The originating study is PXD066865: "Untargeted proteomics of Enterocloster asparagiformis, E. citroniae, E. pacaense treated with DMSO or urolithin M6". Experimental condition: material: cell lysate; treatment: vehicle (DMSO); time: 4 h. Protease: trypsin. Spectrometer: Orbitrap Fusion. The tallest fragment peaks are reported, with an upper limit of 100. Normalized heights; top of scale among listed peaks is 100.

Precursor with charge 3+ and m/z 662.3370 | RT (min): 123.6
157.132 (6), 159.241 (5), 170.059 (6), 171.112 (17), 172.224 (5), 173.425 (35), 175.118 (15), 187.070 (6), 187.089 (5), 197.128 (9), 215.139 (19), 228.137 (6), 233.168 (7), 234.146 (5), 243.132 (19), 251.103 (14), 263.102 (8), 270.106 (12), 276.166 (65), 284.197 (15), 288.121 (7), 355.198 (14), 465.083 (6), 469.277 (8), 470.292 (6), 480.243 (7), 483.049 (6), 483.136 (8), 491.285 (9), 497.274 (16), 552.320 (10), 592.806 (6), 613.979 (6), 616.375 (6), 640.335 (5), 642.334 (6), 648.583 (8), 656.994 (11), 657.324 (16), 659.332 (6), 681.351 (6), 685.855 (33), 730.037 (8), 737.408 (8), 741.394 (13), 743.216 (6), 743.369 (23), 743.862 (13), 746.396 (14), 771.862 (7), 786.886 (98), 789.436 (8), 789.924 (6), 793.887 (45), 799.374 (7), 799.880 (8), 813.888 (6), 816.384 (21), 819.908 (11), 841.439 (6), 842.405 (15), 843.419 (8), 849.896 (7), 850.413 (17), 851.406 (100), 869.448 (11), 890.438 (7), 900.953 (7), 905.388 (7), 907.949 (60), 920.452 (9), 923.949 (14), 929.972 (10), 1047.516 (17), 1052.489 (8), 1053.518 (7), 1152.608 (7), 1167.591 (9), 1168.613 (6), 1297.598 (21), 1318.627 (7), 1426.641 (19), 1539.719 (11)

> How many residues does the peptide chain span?
Residue count: 17.

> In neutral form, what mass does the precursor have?
Applying (m/z − 1.00728) × 3 yields 1983.989 Da.

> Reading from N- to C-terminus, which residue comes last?
R, that is, arginine.

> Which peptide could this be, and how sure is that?
  GLLESDSVVYRDLFDTR | 0.99

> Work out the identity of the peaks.
y1 +R = 175.118; y2 +T = 276.166; y9++ = 592.806; y10++ +V = 642.334; y11++ +S = 685.855; y12++ +D = 743.369; y13++ +S = 786.886; y14++ +E = 851.406; y15++ +L = 907.949; b2 +GL = 171.112; b3 +L = 284.197; y14-H2O++ = 842.405

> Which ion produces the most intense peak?
m/z 851.406 = y14++; the last 14 residues (ESDSVVYRDLFDTR), charge 2+.